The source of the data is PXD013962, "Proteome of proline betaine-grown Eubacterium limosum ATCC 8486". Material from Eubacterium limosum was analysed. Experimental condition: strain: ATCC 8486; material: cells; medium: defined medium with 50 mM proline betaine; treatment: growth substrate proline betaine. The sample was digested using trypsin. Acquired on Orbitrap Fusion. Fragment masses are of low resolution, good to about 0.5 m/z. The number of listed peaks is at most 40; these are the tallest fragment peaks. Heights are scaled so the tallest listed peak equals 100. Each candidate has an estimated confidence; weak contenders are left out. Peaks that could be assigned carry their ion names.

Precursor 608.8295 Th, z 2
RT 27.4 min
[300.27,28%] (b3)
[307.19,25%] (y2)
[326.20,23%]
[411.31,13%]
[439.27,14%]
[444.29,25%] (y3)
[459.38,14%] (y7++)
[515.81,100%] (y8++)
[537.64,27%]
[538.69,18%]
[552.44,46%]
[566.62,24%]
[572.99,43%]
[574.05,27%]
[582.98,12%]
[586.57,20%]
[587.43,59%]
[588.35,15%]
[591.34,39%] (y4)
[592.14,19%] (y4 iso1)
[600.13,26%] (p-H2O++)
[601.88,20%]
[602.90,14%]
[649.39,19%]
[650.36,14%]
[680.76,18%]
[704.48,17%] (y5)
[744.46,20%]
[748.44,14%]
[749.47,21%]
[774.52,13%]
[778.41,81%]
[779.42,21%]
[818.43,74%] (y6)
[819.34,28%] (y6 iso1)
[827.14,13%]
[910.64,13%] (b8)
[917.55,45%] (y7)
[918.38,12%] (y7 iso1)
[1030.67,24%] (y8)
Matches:
* SVIVNLFHC[+57.0215]K - confident
Calculated mass: 1215.6434 Da | Precursor mass error: +0.8 ppm | Share of listed intensity explained: 45% | Bonds covered: 7 of 9 | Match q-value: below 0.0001 | Neutral mass: 1215.644 Da | Residues the ladder does not order: S1-V2, C9-K10